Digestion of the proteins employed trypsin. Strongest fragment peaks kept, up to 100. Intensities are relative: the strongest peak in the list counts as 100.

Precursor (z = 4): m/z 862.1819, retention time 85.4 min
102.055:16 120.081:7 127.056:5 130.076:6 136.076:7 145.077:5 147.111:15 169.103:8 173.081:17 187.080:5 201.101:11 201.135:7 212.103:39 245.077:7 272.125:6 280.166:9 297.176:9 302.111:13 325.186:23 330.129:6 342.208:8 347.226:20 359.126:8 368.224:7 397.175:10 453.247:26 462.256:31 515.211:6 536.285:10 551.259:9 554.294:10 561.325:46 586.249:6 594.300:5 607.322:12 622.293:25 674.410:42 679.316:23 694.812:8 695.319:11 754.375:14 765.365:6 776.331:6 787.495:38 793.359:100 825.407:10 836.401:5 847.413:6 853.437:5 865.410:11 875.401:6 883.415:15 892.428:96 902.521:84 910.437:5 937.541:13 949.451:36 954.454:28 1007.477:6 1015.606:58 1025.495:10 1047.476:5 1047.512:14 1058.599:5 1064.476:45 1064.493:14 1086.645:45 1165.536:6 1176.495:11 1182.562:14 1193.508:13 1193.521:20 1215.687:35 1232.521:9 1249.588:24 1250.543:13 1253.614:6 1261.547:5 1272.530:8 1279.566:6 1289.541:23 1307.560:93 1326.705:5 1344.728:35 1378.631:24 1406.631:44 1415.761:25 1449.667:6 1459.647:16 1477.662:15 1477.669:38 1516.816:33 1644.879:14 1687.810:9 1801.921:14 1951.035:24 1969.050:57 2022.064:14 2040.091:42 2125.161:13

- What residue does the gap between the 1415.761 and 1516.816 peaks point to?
  Observed 101.055, residue mass 101.048, matched to threonine (T).

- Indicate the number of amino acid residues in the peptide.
  It has 34 residues.

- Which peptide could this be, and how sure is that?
  RYGSSAGNVGDEGGVAPNIQTAEEALDLIVDSIK
Confidence: 99%
Competing matches: n/a

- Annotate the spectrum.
  imm(E): 102.055
imm(Y): 136.076
y1: 147.111
internal-PN: 212.103
internal-DE: 245.077
internal-VGD: 272.125
internal-PNI: 325.186
internal-AEE: 330.129
y3: 347.226
internal-PNIQ: 453.247
y4: 462.256
b5: 551.259
internal-PNIQT: 554.294
y5: 561.325
a6: 594.300
b6: 622.293
y6: 674.410
b7: 679.316
b15-H2O^2: 694.812
b15-H2O^2 13C: 695.319
a8: 765.365
b8-NH3: 776.331
y7: 787.495
b8: 793.359
b9-NH3: 875.401
b9: 892.428
y8: 902.521
b10: 949.451
b21-NH3^2: 1007.477
y9: 1015.606
b11: 1064.476
y10: 1086.645
b12-NH3: 1176.495
b12: 1193.521
y11: 1215.687
b13-H2O: 1232.521
b13: 1250.543
a14: 1279.566
b14: 1307.560
y12: 1344.728
a15: 1378.631
b15: 1406.631
y13: 1415.761
a16: 1449.667
b16-H2O: 1459.647
b16: 1477.669
y14: 1516.816
y15: 1644.879
y18-H2O: 1951.035
y18: 1969.050
y19-H2O: 2022.064
y19: 2040.091

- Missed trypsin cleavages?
  Cleavage did not occur after R1; the total is 1.